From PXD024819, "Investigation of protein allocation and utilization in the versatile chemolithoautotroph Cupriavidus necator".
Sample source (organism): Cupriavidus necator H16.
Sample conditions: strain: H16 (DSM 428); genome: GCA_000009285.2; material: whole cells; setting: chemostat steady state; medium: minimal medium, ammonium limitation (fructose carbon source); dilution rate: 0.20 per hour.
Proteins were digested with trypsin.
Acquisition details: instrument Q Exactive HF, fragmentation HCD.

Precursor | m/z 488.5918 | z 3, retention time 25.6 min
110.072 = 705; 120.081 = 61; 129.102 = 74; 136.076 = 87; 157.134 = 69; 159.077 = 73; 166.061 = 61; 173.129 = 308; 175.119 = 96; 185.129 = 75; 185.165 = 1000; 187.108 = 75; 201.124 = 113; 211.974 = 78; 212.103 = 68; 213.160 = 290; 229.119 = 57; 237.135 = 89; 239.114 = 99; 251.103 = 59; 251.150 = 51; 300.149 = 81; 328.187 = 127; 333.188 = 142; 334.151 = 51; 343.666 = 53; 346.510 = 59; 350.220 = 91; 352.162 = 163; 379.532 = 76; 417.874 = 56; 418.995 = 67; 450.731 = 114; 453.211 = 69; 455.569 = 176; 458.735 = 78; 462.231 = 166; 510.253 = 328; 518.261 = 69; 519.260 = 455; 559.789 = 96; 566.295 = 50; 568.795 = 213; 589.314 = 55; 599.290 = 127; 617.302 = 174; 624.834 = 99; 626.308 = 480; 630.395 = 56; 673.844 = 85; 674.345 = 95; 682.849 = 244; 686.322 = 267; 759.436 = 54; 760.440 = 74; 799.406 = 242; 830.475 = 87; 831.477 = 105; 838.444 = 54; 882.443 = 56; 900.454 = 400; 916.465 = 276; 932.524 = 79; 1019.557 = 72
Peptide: VLDVHTLSHETGR
Assignment confidence: firm, 99%
Modified residues: none; Chemical formula: C62H102N20O21; Theoretical neutral mass: 1462.7528 Da; Precursor error: +0.5 ppm; Intensity explained: 78%; Bonds covered: 11 of 12; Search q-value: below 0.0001; From protein: sulfate adenylyltransferase (cysN1, Q0K7F0); Protein positions: 369-381; Species: Cupriavidus necator
Peak annotations:
185.165,a2
110.072,imm H
626.308,y11^2
519.260,y9^2
900.454,y8
510.253,y9-18^2
173.129,int(LS-28)
213.160,b2
686.322,y6
682.849,y12^2
799.406,y7
568.795,y10^2
455.569,y12^3
617.302,y11-18^2
462.231,y4
352.162,int(DVH)
333.188,y3
599.290,y5
328.187,b3
450.731,y8^2
201.124,int(LS)
239.114,int(HT)
559.789,y10-18^2
175.119,y1
674.345,y12-18^2 13C
237.135,int(VH)
673.844,y12-18^2
300.149,y5^2
379.532,y10^3
760.440,b7-18
159.077,int(TG)
453.211,int(DVHT)
229.119,int(LD)
417.874,y11^3
882.443,y8-18
343.666,y6^2
566.295,b10^2